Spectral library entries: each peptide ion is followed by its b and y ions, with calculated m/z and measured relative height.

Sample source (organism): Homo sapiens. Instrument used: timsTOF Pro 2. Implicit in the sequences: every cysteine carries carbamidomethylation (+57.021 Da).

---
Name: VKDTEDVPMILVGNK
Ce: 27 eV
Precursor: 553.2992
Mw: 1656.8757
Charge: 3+
x: [318.177,394.195,417.246,436.257,444.245,530.330,573.288,643.414,688.315,774.454,787.383,871.507,1015.477,1128.561]
y: [242,558,505,421,452,652,105,526,610,999,673,242,273,389]
ann: ["y(3)","b(7)^2","y(4)","y(8)^2","b(4)","y(5)","b(5)","y(6)","b(6)","y(7)","b(7)","y(8)","b(9)","b(10)"]

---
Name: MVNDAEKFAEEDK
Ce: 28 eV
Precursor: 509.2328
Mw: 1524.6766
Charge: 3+
x: [231.116,262.140,391.182,460.186,498.238,520.225,533.756,591.262,591.270,648.291,697.825,738.330,866.425,995.468,1066.505,1181.532,1295.575]
y: [159,306,59,147,223,623,347,999,370,470,223,893,388,282,59,270,59]
ann: ["b(2)","y(2)","y(3)","b(4)","y(8)^2","y(4)","y(9)^2","y(5)","y(10)^2","y(11)^2","y(12)^2","y(6)","y(7)","y(8)","y(9)","y(10)","y(11)"]

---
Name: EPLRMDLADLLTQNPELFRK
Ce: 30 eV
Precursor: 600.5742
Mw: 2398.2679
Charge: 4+
x: [303.214,563.366,566.809,623.351,627.328,692.409,789.462,903.505,1041.503,1132.611,1267.672]
y: [521,177,345,345,195,177,999,221,97,442,97]
ann: ["y(2)","y(4)","y(9)^2","y(10)^2","b(5)","y(5)","y(6)","y(7)","b(9)","y(9)","b(11)"]

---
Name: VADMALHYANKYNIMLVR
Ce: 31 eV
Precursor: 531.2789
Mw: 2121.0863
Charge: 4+
x: [387.271,518.312,631.396,745.439,908.502,1036.597,1150.640,1221.677,1384.741]
y: [406,457,999,542,474,457,559,372,169]
ann: ["y(3)","y(4)","y(5)","y(6)","y(7)","y(8)","y(9)","y(10)","y(11)"]

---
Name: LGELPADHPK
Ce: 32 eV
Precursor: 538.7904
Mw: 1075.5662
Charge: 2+
x: [300.155,381.224,664.341,777.425,963.489]
y: [569,743,999,290,593]
ann: ["b(3)","y(3)","y(6)","y(7)","y(9)"]

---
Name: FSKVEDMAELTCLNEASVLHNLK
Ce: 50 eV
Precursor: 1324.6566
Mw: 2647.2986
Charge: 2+
x: [374.240,511.299,591.314,624.383,1237.690,1251.593]
y: [999,555,159,174,349,856]
ann: ["y(3)","y(4)","b(5)","y(5)","y(11)","b(11)"]

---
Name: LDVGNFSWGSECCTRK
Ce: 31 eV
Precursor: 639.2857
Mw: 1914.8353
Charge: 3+
x: [229.118,404.262,427.186,499.213,564.292,592.253,635.769,646.320,709.303,724.323,766.324,794.835,844.369,853.365,901.883,940.398,997.419,1183.498,1270.530,1417.599,1588.663]
y: [730,384,154,371,410,551,333,500,602,666,359,999,768,141,295,128,909,128,307,141,410]
ann: ["b(2)","y(3)","y(6)^2","y(8)^2","y(4)","y(9)^2","y(10)^2","b(6)","y(11)^2","y(5)","y(12)^2","y(13)^2","y(14)^2","y(6)","y(15)^2","y(7)","y(8)","y(9)","y(10)","y(11)","y(13)"]

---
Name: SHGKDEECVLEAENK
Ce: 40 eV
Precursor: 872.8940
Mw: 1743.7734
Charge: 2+
x: [225.098,261.156,282.120,410.215,461.235,525.242,590.278,654.284,703.362,783.327,943.357,1042.426,1091.504,1155.510,1284.552,1335.573,1355.590,1484.632,1520.690]
y: [999,476,440,297,321,250,440,690,773,238,119,476,547,143,535,416,119,131,488]
ann: ["b(2)","y(2)","b(3)","b(4)","y(4)","b(5)","y(5)","b(6)","y(6)","b(7)","b(8)","b(9)","y(9)","b(10)","b(11)","y(11)","b(12)","b(13)","y(13)"]

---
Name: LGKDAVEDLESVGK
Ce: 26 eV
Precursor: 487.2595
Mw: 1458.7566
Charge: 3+
x: [303.203,390.235,414.235,471.251,485.272,519.277,584.340,632.361,657.333,673.844,713.383,747.388,828.410,876.431,941.494,975.499,1161.563]
y: [392,792,400,200,230,515,999,630,500,423,85,392,238,77,307,200,323]
ann: ["y(3)","y(4)","b(4)","b(9)^2","b(5)","y(5)","b(6)","y(6)","b(13)^2","y(13)^2","b(7)","y(7)","b(8)","y(8)","b(9)","y(9)","y(11)"]

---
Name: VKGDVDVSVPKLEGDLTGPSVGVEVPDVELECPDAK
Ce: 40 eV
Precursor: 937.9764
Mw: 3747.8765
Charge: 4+
x: [333.177,400.219,430.230,450.245,499.287,590.260,614.314,619.361,636.792,683.882,686.327,713.383,719.303,769.907,800.382,800.415,826.449,832.387,876.973,899.483,905.483,961.430,997.526,1047.060,1060.498,1075.571,1124.631,1125.105,1175.525,1189.626,1237.715,1239.160,1272.578,1366.758,1371.646,1500.689,1538.806,1656.779]
y: [94,41,161,45,248,180,176,86,999,312,180,146,154,349,53,79,184,98,154,319,173,83,267,109,45,214,41,210,86,300,45,86,612,192,154,41,41,113]
ann: ["y(3)","b(4)","y(4)","b(9)^2","b(5)","y(5)","b(6)","b(12)^2","y(11)^2","b(13)^2","y(12)^2","b(7)","y(6)","b(15)^2","y(14)^2","b(8)","b(16)^2","y(7)","b(17)^2","b(9)","b(18)^2","y(8)","b(20)^2","b(21)^2","y(9)","b(22)^2","b(11)","b(23)^2","y(10)","b(24)^2","b(12)","b(25)^2","y(11)","b(13)","y(12)","y(13)","b(15)","y(15)"]